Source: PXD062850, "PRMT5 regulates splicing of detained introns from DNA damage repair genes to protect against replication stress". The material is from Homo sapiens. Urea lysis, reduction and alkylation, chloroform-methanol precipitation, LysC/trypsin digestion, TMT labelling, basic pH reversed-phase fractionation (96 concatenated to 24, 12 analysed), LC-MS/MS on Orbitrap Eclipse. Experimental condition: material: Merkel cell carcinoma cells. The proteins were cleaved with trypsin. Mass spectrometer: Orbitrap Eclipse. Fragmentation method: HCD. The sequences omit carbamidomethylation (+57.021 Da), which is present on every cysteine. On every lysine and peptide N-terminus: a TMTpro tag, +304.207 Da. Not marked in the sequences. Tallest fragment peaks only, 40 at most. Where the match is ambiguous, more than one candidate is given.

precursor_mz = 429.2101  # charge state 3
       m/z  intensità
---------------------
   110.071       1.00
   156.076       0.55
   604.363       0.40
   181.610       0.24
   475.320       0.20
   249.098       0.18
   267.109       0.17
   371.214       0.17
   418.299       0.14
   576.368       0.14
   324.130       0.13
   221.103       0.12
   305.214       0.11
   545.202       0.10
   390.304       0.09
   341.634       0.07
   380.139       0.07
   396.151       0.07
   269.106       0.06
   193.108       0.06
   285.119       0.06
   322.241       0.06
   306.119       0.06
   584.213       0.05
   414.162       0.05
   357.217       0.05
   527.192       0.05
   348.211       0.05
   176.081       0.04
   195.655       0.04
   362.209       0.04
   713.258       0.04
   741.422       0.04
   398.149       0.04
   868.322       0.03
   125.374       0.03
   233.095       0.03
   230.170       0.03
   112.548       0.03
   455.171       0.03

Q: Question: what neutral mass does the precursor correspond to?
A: From (m/z − 1.00728) × 3 we get 1284.608 Da.

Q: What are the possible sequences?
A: IGEHMEEH
Confidence: 0.99

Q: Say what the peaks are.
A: 110.071 (immonium H); 156.076 (y1); 267.109 (y2-H2O); 269.106 (int(HM)); 285.119 (y2); 305.214 (intact tag); 306.119 (int(GEH-H2O)); 324.130 (int(GEH)); 341.634 (y5 2+); 362.209 (b4-H2O 2+); 371.214 (b4 2+); 380.139 (int(EHM-H2O)); 390.304 (a1); 396.151 (y3-H2O); 398.149 (int(EHM)); 414.162 (y3); 418.299 (b1); 455.171 (int(GEHM)); 475.320 (b2); 527.192 (y4-H2O); 545.202 (y4); 576.368 (a3); 604.363 (b3); 741.422 (b4); 868.322 (y7)

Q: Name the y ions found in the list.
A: y1, y2, y3, y4, y5 and y7.

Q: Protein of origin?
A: Thioredoxin reductase 1, cytoplasmic (TXNRD1, Q16881), residues 386 to 393.

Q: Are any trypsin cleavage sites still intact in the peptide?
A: None were missed.